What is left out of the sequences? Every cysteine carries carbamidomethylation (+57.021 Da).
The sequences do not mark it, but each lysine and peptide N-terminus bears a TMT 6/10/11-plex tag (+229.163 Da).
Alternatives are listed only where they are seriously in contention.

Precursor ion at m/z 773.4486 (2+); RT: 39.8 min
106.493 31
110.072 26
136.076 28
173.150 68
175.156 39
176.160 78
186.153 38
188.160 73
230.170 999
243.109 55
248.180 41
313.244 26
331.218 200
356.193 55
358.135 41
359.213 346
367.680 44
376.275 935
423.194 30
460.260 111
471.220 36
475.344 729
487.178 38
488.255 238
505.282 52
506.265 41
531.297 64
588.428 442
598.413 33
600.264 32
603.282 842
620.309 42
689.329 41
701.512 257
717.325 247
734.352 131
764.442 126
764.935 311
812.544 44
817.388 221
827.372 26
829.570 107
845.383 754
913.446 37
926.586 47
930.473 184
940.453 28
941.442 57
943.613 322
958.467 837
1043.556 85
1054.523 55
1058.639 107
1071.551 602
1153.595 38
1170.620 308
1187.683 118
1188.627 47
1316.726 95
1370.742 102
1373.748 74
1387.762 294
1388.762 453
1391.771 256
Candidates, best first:
1. EEDNQLIVK [confident]
Mods: only the fixed ones
Backbone bonds with an ion: 8 of 8
Protein: CD82 antigen (Cd82, O70352)
Location: 181-189
Species: Rattus norvegicus
Precursor neutral mass: 1544.883 Da
Fragment assignments: 230.170 -> cleaved tag; 243.109 -> internal-NQ; 331.218 -> a1; 356.193 -> internal-NQL; 358.135 -> internal-DNQ; 359.213 -> b1; 376.275 -> y1; 460.260 -> a2; 471.220 -> internal-DNQL; 475.344 -> y2; 487.178 -> internal-EDNQ; 488.255 -> b2; 588.428 -> y3; 603.282 -> b3; 689.329 -> a4; 701.512 -> y4; 717.325 -> b4; 764.442 -> precursor-H2O++; 764.935 -> precursor-NH3++; 812.544 -> y5-NH3; 817.388 -> a5; 827.372 -> b5-H2O; 829.570 -> y5; 845.383 -> b5; 926.586 -> y6-NH3; 930.473 -> a6; 940.453 -> b6-H2O; 941.442 -> b6-NH3; 943.613 -> y6; 958.467 -> b6; 1043.556 -> a7; 1054.523 -> b7-NH3; 1058.639 -> y7; 1071.551 -> b7; 1153.595 -> b8-NH3; 1170.620 -> b8; 1187.683 -> y8

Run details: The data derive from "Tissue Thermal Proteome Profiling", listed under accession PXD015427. Derived from Rattus norvegicus. The digestion used trypsin. Instrument and fragmentation method: Q Exactive, HCD.